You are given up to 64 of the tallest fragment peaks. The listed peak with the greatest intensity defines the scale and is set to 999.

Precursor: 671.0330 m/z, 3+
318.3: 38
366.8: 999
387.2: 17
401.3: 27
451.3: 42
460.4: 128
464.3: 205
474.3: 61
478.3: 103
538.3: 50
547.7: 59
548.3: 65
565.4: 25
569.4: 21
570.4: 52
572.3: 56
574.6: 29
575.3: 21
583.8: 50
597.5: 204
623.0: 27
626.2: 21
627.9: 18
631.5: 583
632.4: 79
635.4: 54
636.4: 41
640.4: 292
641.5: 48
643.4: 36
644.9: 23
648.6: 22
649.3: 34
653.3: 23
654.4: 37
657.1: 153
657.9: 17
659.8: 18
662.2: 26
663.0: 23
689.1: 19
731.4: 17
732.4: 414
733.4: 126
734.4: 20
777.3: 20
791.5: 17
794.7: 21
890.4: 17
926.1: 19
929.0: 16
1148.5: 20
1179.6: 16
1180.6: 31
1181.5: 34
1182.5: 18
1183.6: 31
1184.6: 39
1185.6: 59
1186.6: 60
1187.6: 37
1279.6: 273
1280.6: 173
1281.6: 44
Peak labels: [(451.3, "y1 +K[TMTpro]"), (538.3, "y2 +S"), (635.4, "y3 +P"), (732.4, "y4 +P"), (366.8, "y4(2+)"), (583.8, "b8(2+)"), (1279.6, "b9 +I"), (640.4, "b9(2+)"), (1148.5, "b8-H2O"), (631.5, "b9-H2O(2+)"), (733.4, "y4 isotope"), (1280.6, "b9 isotope")]
Likeliest peptide: [TMTpro]-LESQDSDSIPPSK[TMTpro]
Certainty: 0.99
PTMs: a TMTpro tag on the N-terminus and a TMTpro tag on K13 | Share of listed intensity explained: 57% | Bond coverage: 5 of 12 | Protein: Phosducin (PDC, P20941) | Residues: 34-46 | Observed mass: 2010.077 Da

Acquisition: The sample derives from Homo sapiens. Experimental condition: material: retina (macular punch inferior to fovea); mixed in multiplex: post-mortem interval 12 h and 18 h, 7 donors; fraction: high pH fraction 22% acetonitrile. Enzyme used for proteolysis: trypsin. MS2 spectra: CID, acquired on Orbitrap Eclipse. MS2 resolution: low (0.5 m/z tolerance).